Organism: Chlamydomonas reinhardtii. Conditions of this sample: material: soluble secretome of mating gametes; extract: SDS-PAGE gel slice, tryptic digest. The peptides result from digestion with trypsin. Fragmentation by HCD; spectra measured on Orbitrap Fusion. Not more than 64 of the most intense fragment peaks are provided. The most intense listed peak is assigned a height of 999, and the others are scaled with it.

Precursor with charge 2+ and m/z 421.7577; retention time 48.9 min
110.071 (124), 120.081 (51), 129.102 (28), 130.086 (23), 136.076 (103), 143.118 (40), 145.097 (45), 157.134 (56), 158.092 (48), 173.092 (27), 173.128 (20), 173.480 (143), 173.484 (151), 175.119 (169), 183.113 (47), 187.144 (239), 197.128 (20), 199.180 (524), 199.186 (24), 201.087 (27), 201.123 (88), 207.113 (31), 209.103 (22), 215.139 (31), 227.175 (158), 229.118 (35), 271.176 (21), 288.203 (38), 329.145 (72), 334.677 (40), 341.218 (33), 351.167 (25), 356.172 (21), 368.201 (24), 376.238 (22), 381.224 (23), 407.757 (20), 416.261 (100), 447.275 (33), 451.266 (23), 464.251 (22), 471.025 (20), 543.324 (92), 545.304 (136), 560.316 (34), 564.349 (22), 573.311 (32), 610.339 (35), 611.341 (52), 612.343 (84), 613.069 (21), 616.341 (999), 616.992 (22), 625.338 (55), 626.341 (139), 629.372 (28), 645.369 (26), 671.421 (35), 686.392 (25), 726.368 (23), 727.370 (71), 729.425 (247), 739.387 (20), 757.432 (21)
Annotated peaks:
175.12,y1
288.20,y2
416.26,y3
545.30,y4
616.34,y5
729.43,y6
227.18,b2
158.09,y1-NH3
271.18,y2-NH3
199.18,a2
173.09,int(AE-CO)
201.09,int(AE)
329.15,int(AEQ)
Possible sequences: {"LLAEQIR": "confident, 99%"}
Calculated monoisotopic mass: 841.5022 Da
Error: -1.5 ppm
Explained intensity: 51%
Bonds covered: 6 of 6
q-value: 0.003
Order taken from the database: none